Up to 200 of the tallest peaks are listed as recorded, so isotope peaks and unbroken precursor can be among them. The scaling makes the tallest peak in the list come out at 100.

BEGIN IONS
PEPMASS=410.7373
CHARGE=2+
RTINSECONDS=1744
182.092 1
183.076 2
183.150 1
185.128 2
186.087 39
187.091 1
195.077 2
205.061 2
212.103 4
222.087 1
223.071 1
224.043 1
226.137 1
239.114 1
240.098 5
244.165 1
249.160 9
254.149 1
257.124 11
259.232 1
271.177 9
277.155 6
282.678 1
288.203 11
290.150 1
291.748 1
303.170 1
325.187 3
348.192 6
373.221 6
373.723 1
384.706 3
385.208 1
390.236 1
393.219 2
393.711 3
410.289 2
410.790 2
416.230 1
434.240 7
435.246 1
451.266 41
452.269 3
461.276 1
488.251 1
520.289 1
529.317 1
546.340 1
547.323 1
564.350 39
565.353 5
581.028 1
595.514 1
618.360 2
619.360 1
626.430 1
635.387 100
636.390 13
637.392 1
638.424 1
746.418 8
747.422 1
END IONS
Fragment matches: internal AL 185.13, b2 186.09, b2 iso1 187.09, b3-H2O 239.11, b3-NH3 240.10, internal LY-CO 249.16, b3 257.12, y2-NH3 271.18, internal LY 277.16, y4 2+ 282.68, y2 288.20, internal ALY 348.19, internal LYI 390.24, y3-NH3 434.24, y3-NH3 iso1 435.25, y3 451.27, y3 iso1 452.27, internal ALYI 461.28, y4-H2O 546.34, y4-NH3 547.32, y4 564.35, y4 iso1 565.35, y5-NH3 618.36, y5-NH3 iso1 619.36, y5 635.39, y5 iso1 636.39, y5 iso2 637.39, y6-NH3 746.42, y6-NH3 iso1 747.42
Proposed sequence: GQALYIR [almost certain]
Monoisotopic mass: 819.4603 Da | Mass error: -0.3 ppm | Bonds covered: 4 of 6 | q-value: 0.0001 | Neutral mass: 819.460 Da

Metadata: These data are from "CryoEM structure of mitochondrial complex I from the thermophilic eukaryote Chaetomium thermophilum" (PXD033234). The sample comes from Thermochaetoides thermophila. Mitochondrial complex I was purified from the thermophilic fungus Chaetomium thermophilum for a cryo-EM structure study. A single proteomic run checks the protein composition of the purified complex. Conditions of this sample: material: purified mitochondrial complex I. Enzymatic digestion was performed using trypsin. MS instrument: Orbitrap Fusion Lumos | fragmentation: HCD.